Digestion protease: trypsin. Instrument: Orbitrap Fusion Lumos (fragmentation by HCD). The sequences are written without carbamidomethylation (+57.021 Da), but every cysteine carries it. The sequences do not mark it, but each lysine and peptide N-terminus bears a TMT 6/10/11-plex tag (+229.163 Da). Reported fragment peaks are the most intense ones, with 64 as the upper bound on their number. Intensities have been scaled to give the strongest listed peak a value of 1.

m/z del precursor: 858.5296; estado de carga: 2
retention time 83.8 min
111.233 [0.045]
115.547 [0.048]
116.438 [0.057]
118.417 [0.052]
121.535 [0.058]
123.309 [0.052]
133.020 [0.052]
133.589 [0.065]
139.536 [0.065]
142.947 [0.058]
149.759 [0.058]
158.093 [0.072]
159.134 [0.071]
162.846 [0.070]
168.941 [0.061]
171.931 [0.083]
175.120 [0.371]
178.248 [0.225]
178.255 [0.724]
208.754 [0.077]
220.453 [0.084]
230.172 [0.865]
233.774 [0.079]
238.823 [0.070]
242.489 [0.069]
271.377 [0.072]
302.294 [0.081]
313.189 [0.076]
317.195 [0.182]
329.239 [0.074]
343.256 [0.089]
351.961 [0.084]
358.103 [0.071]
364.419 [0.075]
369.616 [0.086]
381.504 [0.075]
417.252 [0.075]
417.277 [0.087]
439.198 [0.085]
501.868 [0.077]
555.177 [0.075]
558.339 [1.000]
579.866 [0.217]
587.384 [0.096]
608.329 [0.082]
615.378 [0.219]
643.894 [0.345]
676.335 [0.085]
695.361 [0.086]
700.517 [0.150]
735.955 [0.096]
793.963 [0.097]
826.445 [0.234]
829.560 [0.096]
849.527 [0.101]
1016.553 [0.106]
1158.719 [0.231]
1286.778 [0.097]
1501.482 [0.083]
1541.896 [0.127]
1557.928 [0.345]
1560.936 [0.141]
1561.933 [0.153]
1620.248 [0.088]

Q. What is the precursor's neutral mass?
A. By the relation M = (m/z − 1.00728) × 2, M is 1715.045 Da.

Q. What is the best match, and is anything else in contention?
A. LKETLDAGLAAR [confident, 99%]

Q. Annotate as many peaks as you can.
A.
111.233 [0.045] ?
115.547 [0.048] ?
116.438 [0.057] ?
118.417 [0.052] ?
121.535 [0.058] ?
123.309 [0.052] ?
133.020 [0.052] ?
133.589 [0.065] ?
139.536 [0.065] ?
142.947 [0.058] ?
149.759 [0.058] ?
158.093 [0.072] y1-NH3+
159.134 [0.071] ?
162.846 [0.070] ?
168.941 [0.061] ?
171.931 [0.083] ?
175.120 [0.371] y1+
178.248 [0.225] ?
178.255 [0.724] ?
208.754 [0.077] ?
220.453 [0.084] ?
230.172 [0.865] whole tag
233.774 [0.079] ?
238.823 [0.070] ?
242.489 [0.069] ?
271.377 [0.072] ?
302.294 [0.081] ?
313.189 [0.076] int. AGLA
317.195 [0.182] y3+
329.239 [0.074] ?
343.256 [0.089] b1+
351.961 [0.084] ?
358.103 [0.071] ?
364.419 [0.075] ?
369.616 [0.086] ?
381.504 [0.075] ?
417.252 [0.075] ?
417.277 [0.087] ?
439.198 [0.085] ?
501.868 [0.077] ?
555.177 [0.075] ?
558.339 [1.000] y6+
579.866 [0.217] b6++
587.384 [0.096] ?
608.329 [0.082] ?
615.378 [0.219] b7++
643.894 [0.345] b8++
676.335 [0.085] ?
695.361 [0.086] ?
700.517 [0.150] b2+
735.955 [0.096] b10++
793.963 [0.097] ?
826.445 [0.234] ?
829.560 [0.096] b3+
849.527 [0.101] p-H2O++
1016.553 [0.106] ?
1158.719 [0.231] b6+
1286.778 [0.097] b8+
1501.482 [0.083] ?
1541.896 [0.127] ?
1557.928 [0.345] ?
1560.936 [0.141] ?
1561.933 [0.153] ?
1620.248 [0.088] ?

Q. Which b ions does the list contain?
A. b1, b2, b3, b6, b7, b8 and b10.

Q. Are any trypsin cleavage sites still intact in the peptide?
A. 1 found, after K2.

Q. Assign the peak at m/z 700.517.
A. The signal at m/z 700.517 is annotated b2+: the first 2 residues (LK), charge 1+.